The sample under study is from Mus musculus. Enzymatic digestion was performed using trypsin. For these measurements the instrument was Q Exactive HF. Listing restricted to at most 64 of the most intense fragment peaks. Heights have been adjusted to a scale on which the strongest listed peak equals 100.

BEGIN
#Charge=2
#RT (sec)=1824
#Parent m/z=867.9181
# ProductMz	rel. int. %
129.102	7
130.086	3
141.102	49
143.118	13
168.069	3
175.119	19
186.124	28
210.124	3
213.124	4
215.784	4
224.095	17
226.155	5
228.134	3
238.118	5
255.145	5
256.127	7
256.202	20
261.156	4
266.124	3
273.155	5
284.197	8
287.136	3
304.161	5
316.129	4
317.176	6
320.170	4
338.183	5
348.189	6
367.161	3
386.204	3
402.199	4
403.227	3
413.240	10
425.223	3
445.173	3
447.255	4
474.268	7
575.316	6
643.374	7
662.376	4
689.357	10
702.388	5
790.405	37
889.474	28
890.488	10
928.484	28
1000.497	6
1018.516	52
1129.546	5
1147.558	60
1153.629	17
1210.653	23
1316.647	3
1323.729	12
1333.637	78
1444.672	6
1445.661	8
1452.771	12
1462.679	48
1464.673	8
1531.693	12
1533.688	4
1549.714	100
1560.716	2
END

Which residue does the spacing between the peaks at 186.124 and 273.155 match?
The distance between the peaks is 87.031, which fits the residue mass of serine (S), 87.032.

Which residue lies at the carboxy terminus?
That is arginine (R).

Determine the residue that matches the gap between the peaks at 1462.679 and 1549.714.
The peaks are 87.035 apart, matching serine (S) with residue mass 87.032.

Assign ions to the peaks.
- 175.119: y1
- 304.161: y2
- 403.227: y3
- 474.268: y4
- 575.316: y5
- 689.357: y6
- 790.405: y7
- 889.474: y8
- 1018.516: y9
- 1147.558: y10
- 1333.637: y11
- 1462.679: y12
- 1549.714: y13
- 186.124: b1
- 273.155: b2
- 402.199: b3
- 1560.716: b13
- 287.136: y2-NH3
- 386.204: y3-NH3
- 1000.497: y9-H2O
- 1129.546: y10-H2O
- 1444.672: y12-H2O
- 1445.661: y12-NH3
- 1531.693: y13-H2O
- 255.145: b2-H2O
- 256.127: b2-NH3
- 316.129: internal EW
- 445.173: internal EWE

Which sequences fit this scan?
[+57.0215]-KSEWEEVTNTAVER (90%)

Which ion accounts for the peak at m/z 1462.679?
Ion: y12. m/z: 1462.679. Corresponds to the last 12 residues (EWEEVTNTAVER), charge 1+.